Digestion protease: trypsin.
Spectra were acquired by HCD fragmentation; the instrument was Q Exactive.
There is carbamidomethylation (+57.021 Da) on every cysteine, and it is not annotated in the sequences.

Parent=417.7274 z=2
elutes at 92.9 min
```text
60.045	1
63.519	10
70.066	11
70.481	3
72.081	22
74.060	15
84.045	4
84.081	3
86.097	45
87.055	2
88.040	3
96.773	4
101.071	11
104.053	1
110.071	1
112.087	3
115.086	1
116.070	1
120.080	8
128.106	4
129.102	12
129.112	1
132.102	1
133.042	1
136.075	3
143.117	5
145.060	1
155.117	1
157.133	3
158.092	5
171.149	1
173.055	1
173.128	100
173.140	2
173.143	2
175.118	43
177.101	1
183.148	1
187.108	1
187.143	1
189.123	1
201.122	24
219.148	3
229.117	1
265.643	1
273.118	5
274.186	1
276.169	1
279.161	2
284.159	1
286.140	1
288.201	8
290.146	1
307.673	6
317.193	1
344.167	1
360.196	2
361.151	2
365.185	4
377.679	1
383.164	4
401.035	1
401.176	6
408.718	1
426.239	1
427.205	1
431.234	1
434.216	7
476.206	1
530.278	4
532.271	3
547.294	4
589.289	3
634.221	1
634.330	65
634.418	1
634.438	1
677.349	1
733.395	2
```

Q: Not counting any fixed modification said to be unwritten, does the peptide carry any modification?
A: No modification to report.

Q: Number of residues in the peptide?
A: Its length is 7 residues.

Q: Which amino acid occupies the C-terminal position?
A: Residue: arginine (R).

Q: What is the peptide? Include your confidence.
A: TVSLCVR - 0.99

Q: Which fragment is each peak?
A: 175.118 [y1 +R], 274.186 [y2 +V], 434.216 [y3 +C], 547.294 [y4 +L], 634.330 [y5 +S], 733.395 [y6 +V], 201.122 [b2 +TV], 158.092 [y1-NH3], 265.643 [y4-NH3²⁺], 74.060 [a1], 173.128 [a2], 408.718 [prec-H2O²⁺], 187.108 [int(VS)], 361.151 [int(SLC)], 60.045 [S immonium], 72.081 [V immonium], 86.097 [L/I immonium], 112.087 [R-NH3 immonium], 129.112 [R immonium], 133.042 [C(cam) immonium]

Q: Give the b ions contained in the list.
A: b2.

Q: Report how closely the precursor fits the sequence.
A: The error is -3.2 ppm, given a calculated m/z of 417.7287.